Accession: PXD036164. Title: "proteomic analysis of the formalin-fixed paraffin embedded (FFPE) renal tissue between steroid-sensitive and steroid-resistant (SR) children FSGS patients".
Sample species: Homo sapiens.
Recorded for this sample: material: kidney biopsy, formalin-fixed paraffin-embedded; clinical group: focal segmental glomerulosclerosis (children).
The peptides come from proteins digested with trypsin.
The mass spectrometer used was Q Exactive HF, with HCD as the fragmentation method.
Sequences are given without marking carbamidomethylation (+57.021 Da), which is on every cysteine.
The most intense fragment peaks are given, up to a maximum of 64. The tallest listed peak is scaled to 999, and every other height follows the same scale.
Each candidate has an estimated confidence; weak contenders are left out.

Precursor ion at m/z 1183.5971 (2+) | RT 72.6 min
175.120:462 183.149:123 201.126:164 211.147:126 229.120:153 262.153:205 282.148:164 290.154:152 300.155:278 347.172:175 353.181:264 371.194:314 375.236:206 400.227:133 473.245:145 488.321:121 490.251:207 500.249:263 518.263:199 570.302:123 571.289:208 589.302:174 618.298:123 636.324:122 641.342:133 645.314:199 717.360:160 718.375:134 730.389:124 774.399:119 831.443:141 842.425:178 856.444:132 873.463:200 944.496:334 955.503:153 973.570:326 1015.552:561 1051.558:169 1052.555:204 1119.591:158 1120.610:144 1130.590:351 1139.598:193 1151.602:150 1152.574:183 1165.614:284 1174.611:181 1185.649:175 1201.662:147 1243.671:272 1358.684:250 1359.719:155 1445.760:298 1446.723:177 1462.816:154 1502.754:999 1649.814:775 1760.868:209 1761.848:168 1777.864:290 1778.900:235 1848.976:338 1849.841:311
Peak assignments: y1+ = 175.120; a2+ = 201.126; b2+ = 229.120; y2+ = 262.153; b3-H2O+ = 282.148; int(AAF) = 290.154; b3+ = 300.155; int(FAQ) = 347.172; b4-H2O+ = 353.181; b4+ = 371.194; y3+ = 375.236; y4+ = 488.321; b5-H2O+ = 500.249; b5+ = 518.263; b6-H2O+ = 571.289; b6+ = 589.302; b7+ = 717.360; y7-NH3+ = 856.444; y9+ = 1015.552; y10+ = 1130.590; y11+ = 1243.671; y12+ = 1358.684; y14+ = 1502.754; y15+ = 1649.814; y16-NH3+ = 1760.868; y16+ = 1777.864
Sequences that fit:
* EVAAFAQFGSDLDAAT(+27.99)QQLLSR (confidence 85%)
* none of these (confidence 15%)
Mods: formylation on T16
Formula: C103H160N28O36
Calculated mass: 2365.1550 Da
Mass error: +10.4 ppm
Explained intensity: 52%
Bond coverage: 15 of 21
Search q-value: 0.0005
Source protein: ATP synthase F(1) complex subunit alpha, mitochondrial (ATP5F1A, P25705)
Measured neutral mass: 2365.180 Da